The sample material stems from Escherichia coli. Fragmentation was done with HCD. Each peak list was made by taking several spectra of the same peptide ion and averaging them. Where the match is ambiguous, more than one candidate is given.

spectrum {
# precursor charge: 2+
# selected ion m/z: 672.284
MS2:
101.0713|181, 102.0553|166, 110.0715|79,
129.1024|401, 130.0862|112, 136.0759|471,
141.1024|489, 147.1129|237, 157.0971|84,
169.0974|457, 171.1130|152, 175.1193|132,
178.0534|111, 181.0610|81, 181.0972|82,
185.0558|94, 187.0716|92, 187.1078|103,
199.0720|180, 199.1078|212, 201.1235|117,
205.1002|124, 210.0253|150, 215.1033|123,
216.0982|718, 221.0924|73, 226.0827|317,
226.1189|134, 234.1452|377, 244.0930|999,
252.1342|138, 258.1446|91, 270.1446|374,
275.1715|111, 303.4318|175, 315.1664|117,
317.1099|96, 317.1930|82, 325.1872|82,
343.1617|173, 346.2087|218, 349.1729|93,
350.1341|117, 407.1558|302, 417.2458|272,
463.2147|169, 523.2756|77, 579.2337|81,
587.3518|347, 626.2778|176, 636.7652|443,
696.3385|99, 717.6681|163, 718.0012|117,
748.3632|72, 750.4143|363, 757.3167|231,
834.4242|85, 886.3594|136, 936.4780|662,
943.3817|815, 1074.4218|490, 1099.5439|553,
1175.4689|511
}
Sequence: APTMGEMYNDSK [near certain]
Formula: C55H86N14O21S2; Intensity explained: 43%
Peaks accounted for:
imm E 102.0553
y1-H2O 129.1024
y1-NH3 130.0862
imm Y 136.0759
a2 141.1024
y1 147.1129
b2 169.0974
y2 234.1452
b3-H2O 252.1342
b3 270.1446
internal-NDS 317.1099
y3 349.1729
y4 463.2147
y10-H2O(2+) 579.2337
y5 626.2778
y11(2+) 636.7652
y6 757.3167
y7 886.3594
y8 943.3817
y9 1074.4218
y10 1175.4689